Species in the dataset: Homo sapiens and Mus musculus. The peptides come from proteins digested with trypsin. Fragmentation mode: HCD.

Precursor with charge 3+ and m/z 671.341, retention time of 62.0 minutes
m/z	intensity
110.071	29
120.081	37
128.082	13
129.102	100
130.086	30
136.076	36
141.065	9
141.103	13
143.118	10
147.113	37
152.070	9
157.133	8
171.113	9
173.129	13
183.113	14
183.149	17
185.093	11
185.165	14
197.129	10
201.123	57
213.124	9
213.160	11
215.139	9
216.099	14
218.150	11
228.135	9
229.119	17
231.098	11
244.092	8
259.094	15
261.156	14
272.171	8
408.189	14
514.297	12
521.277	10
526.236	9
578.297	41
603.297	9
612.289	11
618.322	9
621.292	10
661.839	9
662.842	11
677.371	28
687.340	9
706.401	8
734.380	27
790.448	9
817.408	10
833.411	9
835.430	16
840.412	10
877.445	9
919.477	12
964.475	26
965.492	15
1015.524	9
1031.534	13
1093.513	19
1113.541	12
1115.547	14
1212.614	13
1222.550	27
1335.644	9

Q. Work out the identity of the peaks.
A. 147.113: y1 +K | 261.156: y2 +N | 408.189: y3 +M[Oxidation] | 521.277: y4 +L | 578.297: y5 +G | 677.371: y6 +V | 790.448: y7 +L | 919.477: y8 +E | 621.292: b5 | 734.380: b6 +I | 835.430: b7 +T | 964.475: b8 +E | 1093.513: b9 +E | 1222.550: b10 +E | 1335.644: b11 +L | 129.102: y1-H2O | 130.086: y1-NH3 | 514.297: y5-CH4SO | 687.340: y12-H2O++ | 603.297: b5-H2O | 817.408: b7-H2O | 120.081: F immonium

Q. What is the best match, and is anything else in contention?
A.
1) FRSETITEEELVGLM[Oxidation]NK (0.99)